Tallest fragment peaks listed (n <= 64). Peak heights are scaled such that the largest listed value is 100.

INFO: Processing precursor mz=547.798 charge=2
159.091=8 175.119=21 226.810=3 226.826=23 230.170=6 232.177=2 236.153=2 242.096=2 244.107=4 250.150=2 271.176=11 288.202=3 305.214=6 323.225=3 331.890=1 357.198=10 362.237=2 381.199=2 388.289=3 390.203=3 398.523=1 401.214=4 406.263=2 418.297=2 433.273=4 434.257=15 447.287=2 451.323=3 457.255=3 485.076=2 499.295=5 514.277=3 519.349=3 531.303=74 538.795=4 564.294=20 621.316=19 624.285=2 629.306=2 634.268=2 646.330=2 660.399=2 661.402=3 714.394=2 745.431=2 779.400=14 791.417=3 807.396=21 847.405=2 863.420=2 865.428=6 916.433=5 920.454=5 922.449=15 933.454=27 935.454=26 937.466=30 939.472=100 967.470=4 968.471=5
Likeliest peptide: [TMTpro]-GSDGWLR (confident, 98%)
Explained intensity: 37%
Observed mass: 1093.581 Da
Residues whose order the peaks leave open: none
Peaks accounted for:
Imm-W: 159.091
y1: 175.119
y2-NH3: 271.176
y2: 288.202
intact tag: 305.214
b1: 362.237
y3-NH3: 457.255
y4-NH3: 514.277
y4: 531.303
parent-H2O 2+: 538.795
b3: 564.294
b4: 621.316
y5-NH3: 629.306
y5: 646.330
a5: 779.400
b5: 807.396

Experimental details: Proteins were digested with trypsin. Instrument | Orbitrap Fusion Lumos.